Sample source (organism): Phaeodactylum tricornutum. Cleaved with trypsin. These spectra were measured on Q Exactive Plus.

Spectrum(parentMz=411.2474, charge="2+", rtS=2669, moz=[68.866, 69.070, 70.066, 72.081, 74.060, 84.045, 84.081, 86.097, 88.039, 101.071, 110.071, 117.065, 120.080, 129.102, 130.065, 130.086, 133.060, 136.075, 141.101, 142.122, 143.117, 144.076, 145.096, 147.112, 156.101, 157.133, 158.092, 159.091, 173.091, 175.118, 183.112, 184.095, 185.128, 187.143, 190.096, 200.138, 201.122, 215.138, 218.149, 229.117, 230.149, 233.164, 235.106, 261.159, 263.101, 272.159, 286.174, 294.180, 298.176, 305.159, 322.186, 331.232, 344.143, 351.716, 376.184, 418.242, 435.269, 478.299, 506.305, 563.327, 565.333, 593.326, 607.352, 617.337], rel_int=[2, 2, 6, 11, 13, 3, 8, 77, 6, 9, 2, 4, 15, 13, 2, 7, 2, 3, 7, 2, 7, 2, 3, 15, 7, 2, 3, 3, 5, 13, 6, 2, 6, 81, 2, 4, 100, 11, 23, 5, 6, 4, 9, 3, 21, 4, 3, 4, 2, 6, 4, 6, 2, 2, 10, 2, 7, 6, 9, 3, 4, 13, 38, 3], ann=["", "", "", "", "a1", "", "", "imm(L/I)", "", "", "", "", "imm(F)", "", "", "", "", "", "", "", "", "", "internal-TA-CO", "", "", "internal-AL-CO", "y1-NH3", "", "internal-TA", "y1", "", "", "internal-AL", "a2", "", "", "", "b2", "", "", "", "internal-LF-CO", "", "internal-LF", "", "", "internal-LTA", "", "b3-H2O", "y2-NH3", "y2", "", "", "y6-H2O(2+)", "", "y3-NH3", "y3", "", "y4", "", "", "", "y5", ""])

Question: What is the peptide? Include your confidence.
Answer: TLTALFR 0.99

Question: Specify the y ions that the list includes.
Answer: y1, y2, y3, y4 and y5.

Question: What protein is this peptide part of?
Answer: Uncharacterized protein (PTTT1_LOCUS10867, A0A8J9T864), residues 136 to 142.

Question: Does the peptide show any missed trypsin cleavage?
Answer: No site was missed.